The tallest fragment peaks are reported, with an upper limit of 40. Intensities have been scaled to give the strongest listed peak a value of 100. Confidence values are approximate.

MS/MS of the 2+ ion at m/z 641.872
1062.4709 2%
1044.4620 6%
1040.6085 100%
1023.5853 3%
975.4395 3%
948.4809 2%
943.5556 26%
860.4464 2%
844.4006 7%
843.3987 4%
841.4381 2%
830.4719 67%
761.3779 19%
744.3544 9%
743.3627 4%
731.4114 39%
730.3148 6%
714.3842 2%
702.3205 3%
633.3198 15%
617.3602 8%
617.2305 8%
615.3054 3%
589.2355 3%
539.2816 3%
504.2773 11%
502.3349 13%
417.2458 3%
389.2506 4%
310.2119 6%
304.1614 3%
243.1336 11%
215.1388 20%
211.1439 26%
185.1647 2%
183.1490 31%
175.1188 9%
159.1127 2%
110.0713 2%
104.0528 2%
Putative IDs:
1) LEPLVNDLTLR [high]
Formula: C57H99N15O18
Share of listed intensity explained: 67%
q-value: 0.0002
Measured neutral mass: 1281.729 Da
Order not shown by the fragments: L1-E2, V5-N6, T9-L10
Peak assignments: y1 = 175.1188, internal-PL-CO = 183.1490, internal-PL = 211.1439, a2 = 215.1388, b2 = 243.1336, internal-PLV = 310.2119, y3 = 389.2506, y4 = 502.3349, internal-PLVND = 539.2816, y5 = 617.3602, y6-NH3 = 714.3842, y7 = 830.4719, y8 = 943.5556, y9-NH3 = 1023.5853, y9 = 1040.6085

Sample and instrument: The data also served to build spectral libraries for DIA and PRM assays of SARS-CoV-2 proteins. Peptides were generated by digestion with trypsin. Spectra were acquired on Orbitrap Fusion Lumos.